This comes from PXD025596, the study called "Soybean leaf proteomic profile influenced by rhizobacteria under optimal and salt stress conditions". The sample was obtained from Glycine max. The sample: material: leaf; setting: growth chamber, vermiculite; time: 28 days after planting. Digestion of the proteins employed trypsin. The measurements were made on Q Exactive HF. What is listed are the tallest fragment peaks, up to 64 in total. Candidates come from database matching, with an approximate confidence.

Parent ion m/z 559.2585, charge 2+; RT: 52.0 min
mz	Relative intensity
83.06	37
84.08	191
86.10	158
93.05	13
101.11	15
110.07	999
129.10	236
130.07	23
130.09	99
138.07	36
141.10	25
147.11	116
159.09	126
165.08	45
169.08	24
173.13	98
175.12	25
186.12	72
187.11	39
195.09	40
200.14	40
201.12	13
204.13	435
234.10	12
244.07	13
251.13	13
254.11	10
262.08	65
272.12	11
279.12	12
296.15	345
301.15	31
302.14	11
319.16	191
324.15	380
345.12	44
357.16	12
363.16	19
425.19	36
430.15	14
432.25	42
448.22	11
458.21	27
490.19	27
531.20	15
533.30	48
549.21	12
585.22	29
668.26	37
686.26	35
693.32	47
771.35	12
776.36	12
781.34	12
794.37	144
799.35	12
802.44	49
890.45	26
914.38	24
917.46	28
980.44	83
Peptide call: HWTC(cam)TIDGK - 99%
Elemental formula: C48H72N14O15S; Precursor mass error: +0.2 ppm; Intensity explained: 85%; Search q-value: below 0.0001
Interpreted peaks: 84.08 is K-NH3 immonium, 86.10 is L/I immonium, 101.11 is K immonium, 110.07 is H immonium, 129.10 is y1-H2O+, 130.09 is y1-NH3+, 147.11 is y1+, 159.09 is W immonium, 186.12 is y2-H2O+, 187.11 is y2-NH3+, 204.13 is y2+, 244.07 is internal TC(cam)-H2O, 262.08 is internal TC(cam), 296.15 is a2+, 301.15 is y3-H2O+, 302.14 is y3-NH3+, 319.16 is y3+, 324.15 is b2+, 425.19 is b3+, 432.25 is y4+, 490.19 is internal C(cam)TID, 533.30 is y5+, 549.21 is internal WTC(cam)T, 585.22 is b4+, 668.26 is b5-H2O+, 686.26 is b5+, 693.32 is y6+, 776.36 is y7-H2O+, 781.34 is b6-H2O+, 794.37 is y7+, 799.35 is b6+, 914.38 is b7+, 980.44 is y8+